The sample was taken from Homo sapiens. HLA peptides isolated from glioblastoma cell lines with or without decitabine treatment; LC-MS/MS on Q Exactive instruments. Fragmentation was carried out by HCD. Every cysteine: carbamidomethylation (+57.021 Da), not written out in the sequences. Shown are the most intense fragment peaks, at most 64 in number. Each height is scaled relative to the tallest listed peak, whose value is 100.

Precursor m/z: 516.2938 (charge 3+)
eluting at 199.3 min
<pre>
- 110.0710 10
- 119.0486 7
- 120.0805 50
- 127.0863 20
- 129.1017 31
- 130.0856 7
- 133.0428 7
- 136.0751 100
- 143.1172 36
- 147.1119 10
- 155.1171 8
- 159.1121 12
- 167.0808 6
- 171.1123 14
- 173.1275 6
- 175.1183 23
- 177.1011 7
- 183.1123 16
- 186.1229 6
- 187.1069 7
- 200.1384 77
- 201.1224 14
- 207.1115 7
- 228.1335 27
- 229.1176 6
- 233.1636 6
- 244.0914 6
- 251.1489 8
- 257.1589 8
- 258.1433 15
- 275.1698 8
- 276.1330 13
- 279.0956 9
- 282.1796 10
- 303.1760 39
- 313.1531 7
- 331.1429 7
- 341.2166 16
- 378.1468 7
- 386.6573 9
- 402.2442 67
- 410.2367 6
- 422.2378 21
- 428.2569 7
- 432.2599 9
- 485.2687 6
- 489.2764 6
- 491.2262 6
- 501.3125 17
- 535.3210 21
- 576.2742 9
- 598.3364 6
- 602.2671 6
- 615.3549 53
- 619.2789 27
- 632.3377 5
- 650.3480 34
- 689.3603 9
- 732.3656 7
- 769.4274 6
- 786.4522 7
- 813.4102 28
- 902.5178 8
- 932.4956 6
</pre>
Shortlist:
1. NLLSVAYK[Carbamyl]NVVGAR | high
Modifications: carbamylation on K8
Precursor error: -2.0 ppm
Intensity explained: 53%
Cleavages seen: 8 of 13
Order not fixed by the main ion series: N1-L2, S4-Y7, G12-A13
Peaks accounted for: {"175.1183": "y1", "303.1760": "y3", "402.2442": "y4", "501.3125": "y5", "615.3549": "y6", "786.4522": "y7", "228.1335": "b2", "341.2166": "b3", "769.4274": "y7-NH3", "932.4956": "y8-NH3", "410.2367": "b4-H2O", "200.1384": "a2", "143.1172": "int(VA-CO)", "159.1121": "int(SV-CO)", "171.1123": "int(VA)", "173.1275": "int(LS-CO)", "183.1123": "int(LS-H2O)", "187.1069": "int(SV)", "201.1224": "int(LS)", "258.1433": "int(SVA)", "136.0751": "immonium Y"}